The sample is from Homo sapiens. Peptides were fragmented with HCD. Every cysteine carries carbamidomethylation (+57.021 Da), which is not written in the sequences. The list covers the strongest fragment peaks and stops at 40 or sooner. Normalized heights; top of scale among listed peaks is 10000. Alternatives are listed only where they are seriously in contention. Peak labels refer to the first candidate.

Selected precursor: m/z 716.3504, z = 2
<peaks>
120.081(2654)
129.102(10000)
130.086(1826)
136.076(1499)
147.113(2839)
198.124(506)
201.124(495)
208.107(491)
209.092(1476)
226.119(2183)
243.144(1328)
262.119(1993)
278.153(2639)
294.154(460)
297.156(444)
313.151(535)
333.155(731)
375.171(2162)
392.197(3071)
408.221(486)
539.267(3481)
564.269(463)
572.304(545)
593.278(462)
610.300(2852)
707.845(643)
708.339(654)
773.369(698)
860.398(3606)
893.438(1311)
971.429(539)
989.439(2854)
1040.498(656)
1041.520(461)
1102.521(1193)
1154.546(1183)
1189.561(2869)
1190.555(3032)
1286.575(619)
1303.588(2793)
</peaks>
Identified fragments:
y1-H2O	129.102
y7	860.398
y4	539.267
y3	392.197
y10 iso1	1190.555
y10	1189.561
y8	989.439
y5	610.300
y1	147.113
y11	1303.588
F immonium	120.081
y2	278.153
b2-NH3	226.119
y3-NH3	375.171
int(FN)	262.119
y1-NH3	130.086
Y immonium	136.076
b2	243.144
b8	893.438
y9	1102.521
b10	1154.546
int(AFN)	333.155
y6	773.369
b9	1040.498
precursor-NH3^2	707.845
y11-NH3	1286.575
b5	572.304
y8-H2O	971.429
b3-NH3	313.151
int(SL)	201.124
y5-NH3	593.278
Peptide call: KNSLESYAFNMK (prob. 99%)
Bond coverage: 11 of 11; Protein: Heat shock cognate 71 kDa protein (HSPA8, P11142); Protein positions: 539-550; Residues the ladder does not order: none